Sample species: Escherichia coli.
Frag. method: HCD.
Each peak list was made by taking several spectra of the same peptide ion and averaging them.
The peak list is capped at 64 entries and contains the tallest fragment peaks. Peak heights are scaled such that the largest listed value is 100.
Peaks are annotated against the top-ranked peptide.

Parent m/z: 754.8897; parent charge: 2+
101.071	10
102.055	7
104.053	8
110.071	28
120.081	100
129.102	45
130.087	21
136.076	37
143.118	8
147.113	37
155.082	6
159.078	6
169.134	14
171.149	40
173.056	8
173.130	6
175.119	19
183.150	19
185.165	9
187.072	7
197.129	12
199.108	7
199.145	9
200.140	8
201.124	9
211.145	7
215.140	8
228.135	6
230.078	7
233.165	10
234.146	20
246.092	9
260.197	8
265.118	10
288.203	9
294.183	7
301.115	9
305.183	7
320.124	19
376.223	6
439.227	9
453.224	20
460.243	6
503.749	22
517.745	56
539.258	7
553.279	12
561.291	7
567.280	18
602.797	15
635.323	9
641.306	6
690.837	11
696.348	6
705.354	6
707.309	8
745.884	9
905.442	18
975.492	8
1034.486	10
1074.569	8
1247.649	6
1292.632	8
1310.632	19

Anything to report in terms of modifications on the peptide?
Yes, the peptide carries a potassium ion in place of a proton on E10.

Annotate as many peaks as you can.
y1 147.11; y2 234.15; y3 305.18; y4 376.22; y14 1310.63; y15++ 705.35; b2 199.15; b10 905.44; b11 1034.49; y1-H2O 129.10; y1-NH3 130.09; y14-H2O 1292.63; y15-H2O++ 696.35; a2 171.15; prec-H2O++ 745.88; Imm-E 102.06

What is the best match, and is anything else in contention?
VVGGAAGLIEEVAASK with a potassium ion in place of a proton (+37.956 Da) (unlocalised)
Confidence: near certain

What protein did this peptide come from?
Iron uptake system component EfeO (efeO, P0AB24), residues 260 to 275.

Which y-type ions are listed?
y1, y2, y3, y4, y14 and y15.

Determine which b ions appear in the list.
b2, b10 and b11.